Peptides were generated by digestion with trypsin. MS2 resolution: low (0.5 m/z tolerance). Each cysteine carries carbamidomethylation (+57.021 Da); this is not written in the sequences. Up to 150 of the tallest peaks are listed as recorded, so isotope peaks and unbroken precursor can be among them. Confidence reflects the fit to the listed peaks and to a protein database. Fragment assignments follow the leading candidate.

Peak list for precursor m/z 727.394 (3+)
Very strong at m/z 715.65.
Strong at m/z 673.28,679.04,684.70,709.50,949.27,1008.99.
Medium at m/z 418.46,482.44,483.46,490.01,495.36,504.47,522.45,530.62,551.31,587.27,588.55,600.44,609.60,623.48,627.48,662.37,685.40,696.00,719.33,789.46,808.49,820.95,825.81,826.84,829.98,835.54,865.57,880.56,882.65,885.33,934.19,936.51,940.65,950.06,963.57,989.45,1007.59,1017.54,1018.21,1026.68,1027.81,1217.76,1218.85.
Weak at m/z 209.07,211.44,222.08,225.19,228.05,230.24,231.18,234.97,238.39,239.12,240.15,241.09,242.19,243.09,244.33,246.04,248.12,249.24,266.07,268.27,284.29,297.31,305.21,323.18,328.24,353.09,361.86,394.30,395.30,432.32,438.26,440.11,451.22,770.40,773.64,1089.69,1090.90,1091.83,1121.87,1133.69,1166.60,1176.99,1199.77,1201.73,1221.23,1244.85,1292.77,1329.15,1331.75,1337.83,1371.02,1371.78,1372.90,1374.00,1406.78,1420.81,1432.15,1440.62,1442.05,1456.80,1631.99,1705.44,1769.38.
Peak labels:
ion	m/z
y2+ +HK	284.29
y7+	808.49
y8+ +Q	936.51
y9+ +A	1007.59
y11+ +PL	1217.76
y11++	609.60
y12++ +Q	673.28
y15++ +AEI	829.98
y16++ +A	865.57
y17++ +H	934.19
y19++ +GQ	1026.68
y19+++	684.70
b4+	451.22
b8+	835.54
b8++	418.46
b9+ +Q	963.57
b9++	482.44
b11++ +PL	587.27
b17++	885.33
b18++ +K	949.27
y3-H2O+	394.30
y4-H2O+	495.36
y11-H2O+	1199.77
y11-H2O++	600.44
y15-H2O++	820.95
b19+++ or y19-H2O+++	679.04
b19-H2O++ or b19-NH3++	1008.99
y11+ M+1	1218.85
Candidates, best first:
1. KGQHAAEIQPLAQSHATKHK	99%
Modifications: none
Chemical formula: C94H154N32O28
Calculated mass: 2179.1610 Da
Matched intensity: 48%
Backbone bonds with an ion: 11 of 19
Neutral mass: 2179.160 Da
Order taken from the database: G2-Q3, A6-I8, P10-L11, S14-T17, H19-K20